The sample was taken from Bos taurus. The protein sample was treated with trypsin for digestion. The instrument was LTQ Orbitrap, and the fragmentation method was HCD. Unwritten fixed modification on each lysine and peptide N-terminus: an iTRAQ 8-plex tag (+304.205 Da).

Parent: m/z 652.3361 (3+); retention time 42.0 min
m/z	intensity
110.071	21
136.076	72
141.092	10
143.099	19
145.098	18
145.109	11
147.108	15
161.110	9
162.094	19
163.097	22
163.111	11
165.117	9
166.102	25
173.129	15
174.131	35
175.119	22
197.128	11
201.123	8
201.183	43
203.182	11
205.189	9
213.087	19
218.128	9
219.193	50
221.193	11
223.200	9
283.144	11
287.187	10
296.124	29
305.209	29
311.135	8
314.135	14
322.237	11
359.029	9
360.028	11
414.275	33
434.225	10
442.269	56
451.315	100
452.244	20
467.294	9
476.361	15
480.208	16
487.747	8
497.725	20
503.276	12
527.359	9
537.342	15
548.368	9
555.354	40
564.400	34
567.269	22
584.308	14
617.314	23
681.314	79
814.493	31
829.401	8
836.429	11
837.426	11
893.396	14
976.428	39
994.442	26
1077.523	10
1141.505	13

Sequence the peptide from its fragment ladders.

Precursor: m/z 652.3361; charge: 3+; neutral mass: 1953.986 Da.

From a start of water plus a proton (19.018), the y ions read from the C-terminal end:
y1 451.315: +432.297 = K(+304.21)
y2 564.400: +113.085 = L/I
y4 814.493: +250.093 = possibly C + F, or S + Y (order not shown)
MH+ - last y ion: 1140.50 = a stretch that the mass alone does not identify

b ladder, starting at 1.007 for a proton, read from the N-terminus:
b1 452.244: +451.237 = M(+15.99) with the terminal +304.21
b2 567.269: +115.025 = D
b3 681.314: +114.045 = N
b5 893.396: +212.082 = possibly D + P (order not shown)
b6 994.442: +101.046 = T
b7 1141.505: +147.063 = F

Sequence with mass gaps: M[Oxidation]DN[212.082 Da]TF[250.093 Da]LK. Any L could be I.

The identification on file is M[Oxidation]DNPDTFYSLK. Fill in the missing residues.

212.082: PD, 212.080 by calculation
250.093: YS, 250.095 by calculation
Total: 1953.997 Da calculated, 1953.986 Da from the precursor.

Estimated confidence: almost certain
Interpreted peaks: 451.315 y1+, 681.314 b3+, 136.076 imm. Y, 976.428 b6-H2O+, 564.400 y2+, 814.493 y4+, 305.209 whole tag, 296.124 internal-PDT-H2O, 994.442 b6+, 617.314 b3-CH4SO+, 567.269 b2+, 452.244 b1+, 314.135 internal-PDT, 893.396 b5+, 1141.505 b7+, 503.276 b2-CH4SO+